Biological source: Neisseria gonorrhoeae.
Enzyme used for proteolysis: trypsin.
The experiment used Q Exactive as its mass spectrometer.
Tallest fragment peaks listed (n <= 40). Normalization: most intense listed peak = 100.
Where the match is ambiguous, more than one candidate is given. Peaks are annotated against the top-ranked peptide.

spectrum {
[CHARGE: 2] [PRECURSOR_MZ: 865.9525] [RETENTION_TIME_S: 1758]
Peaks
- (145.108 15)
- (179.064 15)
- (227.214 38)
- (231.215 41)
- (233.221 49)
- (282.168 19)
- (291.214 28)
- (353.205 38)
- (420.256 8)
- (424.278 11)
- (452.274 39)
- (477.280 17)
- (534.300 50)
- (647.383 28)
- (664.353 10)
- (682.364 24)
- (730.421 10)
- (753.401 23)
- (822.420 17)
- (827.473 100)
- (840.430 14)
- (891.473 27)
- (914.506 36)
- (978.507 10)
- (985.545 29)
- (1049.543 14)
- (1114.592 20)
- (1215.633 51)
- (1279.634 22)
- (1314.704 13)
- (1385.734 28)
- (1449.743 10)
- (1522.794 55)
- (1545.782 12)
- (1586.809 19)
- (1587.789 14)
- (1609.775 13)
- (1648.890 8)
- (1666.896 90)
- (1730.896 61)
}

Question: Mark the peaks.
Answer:
intact tag: 145.11
b1: 282.17
y1: 291.21
b2: 353.21
y2: 420.26
a3: 424.28
b3: 452.27
y3: 477.28
y4: 534.30
y5: 647.38
b5-H2O: 664.35
b5: 682.36
y6-CH4SO: 730.42
b6: 753.40
b7-H2O: 822.42
y7-CH4SO: 827.47
b7: 840.43
y7: 891.47
y8-CH4SO: 914.51
y8: 978.51
y9-CH4SO: 985.55
y9: 1049.54
y10-CH4SO: 1114.59
y11-CH4SO: 1215.63
y11: 1279.63
y12-CH4SO: 1314.70
y13-CH4SO: 1385.73
y13: 1449.74
parent: 1730.90

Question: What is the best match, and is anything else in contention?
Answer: [iTRAQ4plex]-HAVTEASPM[Oxidation]LGGEK[iTRAQ4plex]
Est. probability: 0.99

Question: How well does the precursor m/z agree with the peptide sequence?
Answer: The error is -0.5 ppm, given a calculated m/z of 865.9529.

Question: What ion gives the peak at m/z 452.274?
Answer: The peak at m/z 452.274 is assigned to b3, which represents the first 3 residues (HAV), charge 1+.